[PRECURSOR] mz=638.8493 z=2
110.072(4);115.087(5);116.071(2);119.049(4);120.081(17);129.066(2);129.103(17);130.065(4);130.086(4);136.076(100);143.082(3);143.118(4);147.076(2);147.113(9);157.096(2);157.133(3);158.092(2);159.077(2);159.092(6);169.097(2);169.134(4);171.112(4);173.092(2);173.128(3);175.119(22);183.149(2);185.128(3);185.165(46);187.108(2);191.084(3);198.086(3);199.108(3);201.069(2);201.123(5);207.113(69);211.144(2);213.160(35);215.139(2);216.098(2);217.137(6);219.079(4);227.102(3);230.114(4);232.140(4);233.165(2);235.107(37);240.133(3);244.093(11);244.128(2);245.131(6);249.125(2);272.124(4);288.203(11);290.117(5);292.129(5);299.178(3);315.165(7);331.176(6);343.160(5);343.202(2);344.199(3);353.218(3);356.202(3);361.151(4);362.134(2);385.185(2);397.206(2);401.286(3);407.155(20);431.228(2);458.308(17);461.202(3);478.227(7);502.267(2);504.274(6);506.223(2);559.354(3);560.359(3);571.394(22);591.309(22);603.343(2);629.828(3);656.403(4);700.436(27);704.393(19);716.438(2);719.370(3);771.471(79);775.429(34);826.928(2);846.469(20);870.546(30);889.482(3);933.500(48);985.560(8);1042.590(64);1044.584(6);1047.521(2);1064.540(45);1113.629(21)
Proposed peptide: YAGDVAELGIIR
Confidence in the match: high, 99%
Mods: none
Molecular formula: C57H93N15O18
Error: +1.4 ppm
Explained intensity: 53%
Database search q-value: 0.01
Taxon: Brachypodium distachyon
Stretches of unproven order: none
Peak labels: 175.12: y(1) | 288.20: y(2) | 401.29: y(3) | 458.31: y(4) | 571.39: y(5) | 700.44: y(6) | 771.47: y(7) | 870.55: y(8) | 985.56: y(9) | 1042.59: y(10) | 1113.63: y(11) | 235.11: b(2) | 292.13: b(3) | 407.16: b(4) | 506.22: b(5) | 158.09: y(1)-NH3 | 207.11: a(2) | 478.23: a(5) | 129.07: int. AG | 143.12: int. VA-CO | 171.11: int. VA | 244.09: int. AGD | 272.12: int. GDV | 343.16: int. AGDV | 136.08: imm(Y)

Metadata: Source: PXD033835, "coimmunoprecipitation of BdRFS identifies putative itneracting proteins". The material is from Brachypodium distachyon. Sample details: material: leaf; health: healthy; extract: co-immunoprecipitation eluate, in-gel trypsin digest. The enzyme used for digestion was trypsin. The experiment used Q Exactive HF as its mass spectrometer. Where isotope peaks gave a fragment's charge, it was converted to its singly charged m/z.